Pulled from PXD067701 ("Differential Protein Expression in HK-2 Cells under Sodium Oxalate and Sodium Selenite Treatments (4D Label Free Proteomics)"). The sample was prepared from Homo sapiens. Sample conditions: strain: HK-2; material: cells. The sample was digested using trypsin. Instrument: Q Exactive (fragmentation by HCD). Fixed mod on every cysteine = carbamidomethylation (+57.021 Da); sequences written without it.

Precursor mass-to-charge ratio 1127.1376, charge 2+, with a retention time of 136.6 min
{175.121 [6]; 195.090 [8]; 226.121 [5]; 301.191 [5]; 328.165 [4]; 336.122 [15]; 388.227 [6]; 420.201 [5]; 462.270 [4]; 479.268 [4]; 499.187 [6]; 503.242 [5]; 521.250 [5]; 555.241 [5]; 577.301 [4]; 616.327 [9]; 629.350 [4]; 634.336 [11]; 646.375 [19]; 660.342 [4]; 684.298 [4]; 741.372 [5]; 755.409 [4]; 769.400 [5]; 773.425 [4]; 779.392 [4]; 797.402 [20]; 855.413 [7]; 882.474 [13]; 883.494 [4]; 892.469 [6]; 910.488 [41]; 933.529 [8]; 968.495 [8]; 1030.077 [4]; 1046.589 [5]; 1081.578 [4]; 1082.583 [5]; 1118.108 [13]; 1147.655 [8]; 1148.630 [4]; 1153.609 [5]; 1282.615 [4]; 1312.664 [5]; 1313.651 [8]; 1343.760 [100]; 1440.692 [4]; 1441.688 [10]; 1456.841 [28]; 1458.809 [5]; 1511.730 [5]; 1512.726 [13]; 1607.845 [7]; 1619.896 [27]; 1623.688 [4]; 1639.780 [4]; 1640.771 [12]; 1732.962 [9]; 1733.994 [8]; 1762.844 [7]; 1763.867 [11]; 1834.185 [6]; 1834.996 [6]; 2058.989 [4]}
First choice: HGPQTLYLPVTLSSIPVFQR
Assignment confidence: 0.99
Mods: none; Molecular formula: C105H165N27O28; Calculated mass: 2252.2317 Da; Precursor error: +12.8 ppm; Explained intensity: 58%; Backbone bonds with an ion: 11 of 19; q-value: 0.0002; Observed mass: 2252.261 Da; Specificity: one end was not made by the enzyme
Assignments: 1343.760 y(12)+; 910.488 b(8)+; 1456.841 y(13)+; 1619.896 y(14)+; 797.402 b(7)+; 646.375 y(5)+; 1118.108 p-H2O++; 634.336 b(6)+; 616.327 b(6)-H2O+; 1147.655 y(10)+; 933.529 y(8)+; 195.090 b(2)+; 175.121 y(1)+; 892.469 b(8)-H2O+; 420.201 b(4)+; 521.250 b(5)+; 503.242 b(5)-H2O+; 226.121 internal-PQ; 1046.589 y(9)+; 769.400 a(7)+; 779.392 b(7)-H2O+; 629.350 y(5)-NH3+; 1030.077 y(18)++